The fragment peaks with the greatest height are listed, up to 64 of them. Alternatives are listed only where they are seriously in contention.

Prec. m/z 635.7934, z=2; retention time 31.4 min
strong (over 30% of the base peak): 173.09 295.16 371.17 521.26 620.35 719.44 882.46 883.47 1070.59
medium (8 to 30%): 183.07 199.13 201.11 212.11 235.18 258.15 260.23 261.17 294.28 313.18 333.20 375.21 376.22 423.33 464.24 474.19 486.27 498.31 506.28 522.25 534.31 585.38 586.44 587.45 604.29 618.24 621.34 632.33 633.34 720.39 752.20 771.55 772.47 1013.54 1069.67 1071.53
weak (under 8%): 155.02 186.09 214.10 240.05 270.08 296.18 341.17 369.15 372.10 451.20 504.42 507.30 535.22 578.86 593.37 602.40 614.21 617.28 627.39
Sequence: EAGMYVVGMGEK
How sure: 99%
PTMs: none
Error: -0.9 ppm
Intensity explained: 62%
Bond coverage: 8 of 11
Observed mass: 1269.572 Da
Fragment matches: a2 (173.09); b2-H2O (183.07); b2 (201.11); b3-H2O (240.05); b3 (258.15); y3 (333.20); b4-H2O (371.17); b4-H2O isotope (372.10); y4 (464.24); y5 (521.26); y5 isotope (522.25); b5-H2O (534.31); y6-H2O (602.40); y6 (620.35); y6 isotope (621.34); b6-H2O (633.34); y7 (719.44); y7 isotope (720.39); y8 (882.46); y8 isotope (883.47); y9 (1013.54); y10 (1070.59); y10 isotope (1071.53)

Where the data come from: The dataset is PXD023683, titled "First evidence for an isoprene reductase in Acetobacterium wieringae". Experimental condition: organism: enrichment culture (Acetobacterium wieringae and Comamonas sp.); material: cells; medium: H2/bicarbonate minimal medium; treatment: no isoprene; time: 10 days. The protease used was trypsin. MS/MS on Orbitrap Fusion Lumos, fragmentation by HCD. Expect fragment mass errors of up to 0.5 m/z.